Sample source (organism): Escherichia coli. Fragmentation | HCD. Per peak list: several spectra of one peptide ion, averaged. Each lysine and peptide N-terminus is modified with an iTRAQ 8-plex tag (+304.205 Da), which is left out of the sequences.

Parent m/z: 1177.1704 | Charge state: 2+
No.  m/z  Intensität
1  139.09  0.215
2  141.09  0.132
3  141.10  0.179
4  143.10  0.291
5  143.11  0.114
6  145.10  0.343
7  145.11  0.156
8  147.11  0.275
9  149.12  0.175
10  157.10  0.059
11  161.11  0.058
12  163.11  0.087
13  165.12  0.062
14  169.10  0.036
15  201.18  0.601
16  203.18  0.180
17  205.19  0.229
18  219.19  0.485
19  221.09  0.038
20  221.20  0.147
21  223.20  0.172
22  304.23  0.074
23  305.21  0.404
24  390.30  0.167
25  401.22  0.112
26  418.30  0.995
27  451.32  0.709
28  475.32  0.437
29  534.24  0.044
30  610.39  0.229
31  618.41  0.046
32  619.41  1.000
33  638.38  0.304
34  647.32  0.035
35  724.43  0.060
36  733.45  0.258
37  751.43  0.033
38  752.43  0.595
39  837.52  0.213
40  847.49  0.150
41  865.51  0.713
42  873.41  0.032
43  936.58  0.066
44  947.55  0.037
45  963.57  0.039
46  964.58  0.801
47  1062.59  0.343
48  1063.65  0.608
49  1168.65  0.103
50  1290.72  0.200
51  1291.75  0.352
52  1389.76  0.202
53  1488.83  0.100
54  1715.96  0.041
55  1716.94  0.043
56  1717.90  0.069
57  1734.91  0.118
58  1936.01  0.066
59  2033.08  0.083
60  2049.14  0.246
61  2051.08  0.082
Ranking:
- LGYNLVVLDSQNNPAK - 99%
Modified residues: only the fixed ones | Chemical formula: C91[13C]14H173N27[15N]2O31 | Calculated mass: 2352.3263 Da | Share of listed intensity explained: 68%
Labelled peaks: internal-PA-CO 141.10, internal-PA 169.10, internal-GY 221.09, intact tag 305.21, a1 390.30, b1 418.30, y1 451.32, b2 475.32, a3 610.39, y3 619.41, b3 638.38, a4 724.43, y4 733.45, b4 752.43, a5 837.52, y5 847.49, b5 865.51, a6 936.58, b6-NH3 947.55, b6 964.58, y7 1062.59, b7 1063.65, precursor-NH3^2 1168.65, y9 1290.72, b9 1291.75, y10 1389.76, y11 1488.83, y13 1715.96, b13-H2O 1716.94, b13-NH3 1717.90, b13 1734.91, y15 1936.01